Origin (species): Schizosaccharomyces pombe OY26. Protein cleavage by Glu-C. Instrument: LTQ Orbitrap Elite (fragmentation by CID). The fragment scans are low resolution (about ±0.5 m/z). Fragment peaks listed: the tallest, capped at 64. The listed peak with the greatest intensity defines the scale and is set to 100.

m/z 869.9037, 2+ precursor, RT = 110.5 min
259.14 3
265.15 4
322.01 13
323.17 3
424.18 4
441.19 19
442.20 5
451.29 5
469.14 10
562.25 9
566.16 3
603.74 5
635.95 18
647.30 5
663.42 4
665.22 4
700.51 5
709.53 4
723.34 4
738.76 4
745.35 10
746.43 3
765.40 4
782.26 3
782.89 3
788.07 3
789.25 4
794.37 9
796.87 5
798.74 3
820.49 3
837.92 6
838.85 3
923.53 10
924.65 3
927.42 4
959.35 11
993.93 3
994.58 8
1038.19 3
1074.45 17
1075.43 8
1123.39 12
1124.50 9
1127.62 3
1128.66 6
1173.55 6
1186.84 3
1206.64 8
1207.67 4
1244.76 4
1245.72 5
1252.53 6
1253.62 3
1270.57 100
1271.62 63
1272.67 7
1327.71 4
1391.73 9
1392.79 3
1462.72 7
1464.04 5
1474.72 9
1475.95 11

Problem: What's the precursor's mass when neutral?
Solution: 1737.793 Da, from (m/z − 1.00728) × 2.

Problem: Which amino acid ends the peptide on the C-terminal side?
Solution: Residue: glutamate (E).

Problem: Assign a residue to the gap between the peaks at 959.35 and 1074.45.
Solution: gap=115.10; residue=aspartate (D); residue mass=115.03

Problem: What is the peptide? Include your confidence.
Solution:
* TYGFPVDLTHLM(ox)AEE (prob. 0.99)

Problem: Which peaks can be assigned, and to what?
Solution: 259.14 [y2-H2O], 265.15 [b2], 322.01 [b3], 441.19 [a4], 451.29 [b4-H2O], 469.14 [b4], 635.95 [y11(2+)], 647.30 [b6-H2O], 665.22 [b6], 709.53 [y12(2+)], 745.35 [y6], 746.43 [y6 isotope], 959.35 [y8], 994.58 [b9], 1074.45 [y9], 1075.43 [y9 isotope], 1173.55 [y10], 1244.76 [b11], 1252.53 [y11-H2O], 1253.62 [y11-H2O isotope], 1270.57 [y11], 1271.62 [y11 isotope], 1391.73 [b12], 1392.79 [b12 isotope], 1462.72 [b13], 1474.72 [y13]

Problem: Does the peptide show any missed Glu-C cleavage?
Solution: Missed after E14; count 1.

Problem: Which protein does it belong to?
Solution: Alanine--tRNA ligase (ala1, O13914), residues 425 to 439.